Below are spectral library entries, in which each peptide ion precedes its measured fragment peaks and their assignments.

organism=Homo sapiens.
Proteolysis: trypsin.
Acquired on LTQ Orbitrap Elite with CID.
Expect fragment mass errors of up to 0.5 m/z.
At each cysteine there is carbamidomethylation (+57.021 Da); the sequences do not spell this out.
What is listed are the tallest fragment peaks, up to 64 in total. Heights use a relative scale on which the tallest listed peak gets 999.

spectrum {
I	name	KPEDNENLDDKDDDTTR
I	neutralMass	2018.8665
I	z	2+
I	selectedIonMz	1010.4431
#m/z	intensity	ion
377.24	324	y3
470.28	176	b4
492.25	411	y4
607.28	426	y5
722.46	202	y6
723.34	128
767.16	163
832.39	151	y7-H2O
833.62	330	y14^2
850.44	999	y7
851.51	347	y7 iso1
852.59	219
878.59	131
889.21	261
896.61	140
898.11	589	y15^2
899.11	160
916.43	185
917.58	275
928.79	136
937.85	234
938.59	190
940.54	126	b8
942.70	136
943.80	153
945.85	171
946.69	580	y16^2
947.53	318
948.34	162
949.54	171
951.87	144
953.64	132
957.67	133
959.85	125
962.64	238
965.47	918	y8
966.55	492	y8 iso1
967.75	144
970.44	137
971.43	261
974.43	249
975.47	215
977.77	134
980.12	281
982.07	130
983.37	279
984.16	272
1055.56	395	b9
1056.57	224	b9 iso1
1080.51	253	y9
1081.47	142	y9 iso1
1152.58	144	b10-H2O
1153.61	169	b10-NH3
1170.62	448	b10
1171.61	235	b10 iso1
1193.56	130	y10
1307.79	275
1308.76	140
1413.95	192
1528.84	176
1550.88	282
1551.87	164
1643.83	171	b14
1665.90	167
}
Match confidence: 0.99

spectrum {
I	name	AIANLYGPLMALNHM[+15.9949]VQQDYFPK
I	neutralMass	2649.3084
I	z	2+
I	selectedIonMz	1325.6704
#m/z	intensity	ion
554.30	42	y4
669.28	30	y5
908.45	27	y7-NH3
925.30	41
942.86	50
971.35	89
974.66	33	y16^2
1002.92	50
1003.70	40
1024.64	31	y8
1027.67	36	b10-NH3
1052.90	49
1053.66	34
1084.84	41	y18^2
1085.89	30
1098.61	33	b11-NH3
1107.71	45
1108.62	30
1109.50	29
1115.54	30	b11
1122.51	43
1166.47	38
1171.68	59	y9
1194.66	28
1202.50	42
1205.33	33
1233.93	36	y21^2
1244.78	62
1245.76	49
1261.90	39
1262.82	26
1276.65	27
1285.09	81
1285.91	145
1286.69	36
1287.46	27
1292.72	29
1294.03	999
1294.90	522
1358.73	42
1360.84	29
1409.39	26
1422.82	61	y11
1423.87	40	y11 iso1
1471.87	40
1479.88	35	b14
1480.82	32	b14 iso1
1535.79	73	y12
1537.06	49
1542.90	57
1543.98	51
1606.90	63	y13
1607.91	51	y13 iso1
1608.93	28
1614.38	30
1664.05	32
1674.92	26
1726.12	59	b16
1885.21	38
1941.00	43
1941.99	52
1943.02	35
1948.02	31	y16
1949.12	47
}
Match confidence: 0.90

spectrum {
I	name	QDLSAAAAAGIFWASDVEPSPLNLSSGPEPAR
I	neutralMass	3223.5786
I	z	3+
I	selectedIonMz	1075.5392
#m/z	intensity	ion
562.43	101
619.60	139	y12^2
626.47	138	y6
633.49	157
711.52	527	y14^2
712.14	262
713.47	195	y7
748.51	215
749.46	122
775.98	200	y15^2
776.70	101
799.55	139	b9
800.56	312	y8
825.58	133	y16^2
847.55	129
848.53	122
913.65	104	y9
926.73	222	y18^2
951.69	113
961.97	106	y19^2
962.71	111
969.55	390	b11
970.66	122	b11 iso1
976.54	227
977.65	153
995.57	115
1025.71	150
1026.63	161
1027.65	161	y10
1105.59	640
1106.65	483
1107.64	192
1116.56	151	b12
1128.95	999	y21^2
1129.77	154
1204.59	257
1205.67	232
1213.56	473	y23^2 or b24^2
1214.37	330
1216.46	98
1237.80	169	y12
1238.82	105	y12 iso1
1249.45	296	y24^2
1285.03	261	y25^2
1302.74	108	b13
1305.78	271
1306.76	298	y13-H2O
1307.75	160
1320.54	124	y26^2
1376.79	260
1377.80	284
1378.82	158
1421.87	585	y14
1422.89	288	y14 iso1
1539.83	98
1540.81	140
1550.90	148	y15
1551.86	96	y15 iso1
1640.89	130
1641.88	175
1642.89	100
1674.91	144	b17
1803.88	235	b18
1804.90	177	b18 iso1
}
Match confidence: 0.98